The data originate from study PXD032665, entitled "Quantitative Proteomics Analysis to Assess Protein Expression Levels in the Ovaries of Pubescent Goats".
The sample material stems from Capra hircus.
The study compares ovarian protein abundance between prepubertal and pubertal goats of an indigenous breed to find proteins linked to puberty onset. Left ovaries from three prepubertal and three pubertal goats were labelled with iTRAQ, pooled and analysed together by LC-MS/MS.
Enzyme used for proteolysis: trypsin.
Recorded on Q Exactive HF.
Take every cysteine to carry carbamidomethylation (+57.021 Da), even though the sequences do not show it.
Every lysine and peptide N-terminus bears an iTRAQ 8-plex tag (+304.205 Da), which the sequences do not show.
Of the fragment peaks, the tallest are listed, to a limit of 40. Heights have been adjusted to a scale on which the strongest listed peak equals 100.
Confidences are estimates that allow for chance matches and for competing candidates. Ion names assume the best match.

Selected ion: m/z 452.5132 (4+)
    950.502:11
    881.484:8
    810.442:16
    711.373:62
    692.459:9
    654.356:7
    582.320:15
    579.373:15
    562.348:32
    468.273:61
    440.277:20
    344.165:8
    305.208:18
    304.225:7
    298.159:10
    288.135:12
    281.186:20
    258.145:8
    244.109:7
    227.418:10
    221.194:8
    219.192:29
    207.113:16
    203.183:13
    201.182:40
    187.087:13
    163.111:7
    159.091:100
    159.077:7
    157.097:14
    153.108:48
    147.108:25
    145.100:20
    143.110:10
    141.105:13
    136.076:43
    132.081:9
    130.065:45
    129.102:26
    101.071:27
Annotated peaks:
- y2 +QK, 579.373
- y3 +L, 692.459
- b1 +Y, 468.273
- b2 +W, 654.356
- b3 +G, 711.373
- b4 +V, 810.442
- b5 +A, 881.484
- y2-NH3, 562.348
- b6-H2O, 950.502
- a1, 440.277
- GV-CO internal, 129.102
- GV internal, 157.097
- AS internal, 159.077
- WG internal, 244.109
- VAS internal, 258.145
- imm(Q), 101.071
- imm(Y), 136.076
- imm(W), 159.091
Call: YWGVASFLQK, 99%
Mods: only the fixed ones
Calculated monoisotopic mass: 1806.0290 Da
Precursor mass error: -2.9 ppm
Backbone bonds with an ion: 7 of 9
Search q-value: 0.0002
Stretches of unproven order: S6-F7, Q9-K10